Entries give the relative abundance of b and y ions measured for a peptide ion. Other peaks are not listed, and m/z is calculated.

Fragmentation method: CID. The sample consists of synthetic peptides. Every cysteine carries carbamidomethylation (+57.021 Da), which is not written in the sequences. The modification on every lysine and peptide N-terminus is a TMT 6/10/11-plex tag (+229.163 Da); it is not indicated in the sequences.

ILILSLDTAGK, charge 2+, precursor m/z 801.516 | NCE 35
343.254 : 46 b1
376.276 : 20 y1
433.297 : 33 y2
456.338 : 78 b2
504.334 : 20 y3
517.308 : 1 y8²⁺
569.422 : 83 b3
573.850 : 1 y9²⁺
605.382 : 100 y4
682.506 : 56 b4
720.409 : 50 y5
769.539 : 38 b5
833.493 : 23 y6
882.623 : 7 b6
920.525 : 62 y7
997.649 : 39 b7
1033.609 : 54 y8
1098.697 : 6 b8
1146.693 : 20 y9
1169.734 : 3 b9
1226.756 : 3 b10
1259.777 : 21 y10

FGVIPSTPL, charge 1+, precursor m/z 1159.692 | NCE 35
377.239 : 5 b1
434.260 : 14 b2
514.287 : 3 y5
533.328 : 44 b3
627.371 : 2 y6
646.413 : 100 b4
743.465 : 2 b5
830.497 : 11 b6
931.545 : 65 b7
1028.598 : 11 b8

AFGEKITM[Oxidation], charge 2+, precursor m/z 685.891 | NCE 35
267.101 : 2 y2
301.207 : 16 b1
448.276 : 11 b2
496.302 : 25 b5²⁺
505.297 : 4 b3
535.791 : 3 y7²⁺
552.845 : 59 b6²⁺
603.368 : 100 b7²⁺
634.340 : 17 b4
737.443 : 11 y4
866.485 : 3 y5
923.507 : 11 y6
991.598 : 2 b5
1070.575 : 12 y7
1104.682 : 4 b6
1205.729 : 3 b7

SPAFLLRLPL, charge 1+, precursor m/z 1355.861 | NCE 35
485.292 : 7 b3
498.340 : 2 y4
611.424 : 2 y5
632.361 : 32 b4
724.508 : 4 y6
745.445 : 46 b5
858.529 : 40 b6
871.576 : 5 y7
942.614 : 2 y8
1014.630 : 100 b7
1039.666 : 27 y9
1127.714 : 43 b8
1224.767 : 14 b9

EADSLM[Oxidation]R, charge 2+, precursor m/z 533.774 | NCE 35
175.119 : 7 y1
359.213 : 9 b1
430.250 : 5 b2
435.238 : 1 y3
522.270 : 54 y4
545.277 : 100 b3
632.309 : 6 b4
637.297 : 2 y5
708.334 : 5 y6
745.393 : 18 b5
892.428 : 9 b6

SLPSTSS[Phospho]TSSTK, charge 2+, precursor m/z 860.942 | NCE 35
317.202 : 7 b1
376.276 : 10 y1
430.286 : 20 b2
477.323 : 2 y2
564.355 : 4 y3
614.371 : 3 b4
646.303 : 2 y10²⁺
651.387 : 4 y4
702.845 : 2 y11²⁺
715.419 : 6 b5
752.435 : 13 y5
802.451 : 100 b6
919.434 : 1 y6
1006.466 : 1 y7
1194.545 : 6 y9
1291.598 : 14 y10
1345.609 : 2 b11
1404.682 : 1 y11

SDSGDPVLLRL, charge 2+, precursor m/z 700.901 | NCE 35
317.202 : 1 b1
401.287 : 1 y3
432.229 : 12 b2
441.774 : 1 y8²⁺
514.371 : 2 y4
519.261 : 1 b3
542.803 : 4 y10²⁺
576.283 : 1 b4
613.440 : 2 y5
635.354 : 18 b10²⁺
691.310 : 80 b5
710.492 : 100 y6
887.431 : 5 b7
969.573 : 8 y9
1000.515 : 3 b8
1084.600 : 1 y10
1113.599 : 1 b9

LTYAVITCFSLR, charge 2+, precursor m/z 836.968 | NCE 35
288.203 : 2 y2
343.254 : 46 b1
375.235 : 5 y3
444.302 : 38 b2
522.303 : 10 y4
607.365 : 38 b3
615.321 : 2 y10²⁺
678.402 : 91 b4
682.334 : 15 y5
777.471 : 100 b5
783.382 : 44 y6
890.555 : 54 b6
896.466 : 59 y7
991.603 : 24 b7
995.534 : 56 y8
1066.571 : 61 y9
1151.633 : 6 b8
1229.635 : 50 y10
1298.702 : 9 b9
1330.682 : 94 y11
1385.734 : 7 b10
1498.818 : 7 b11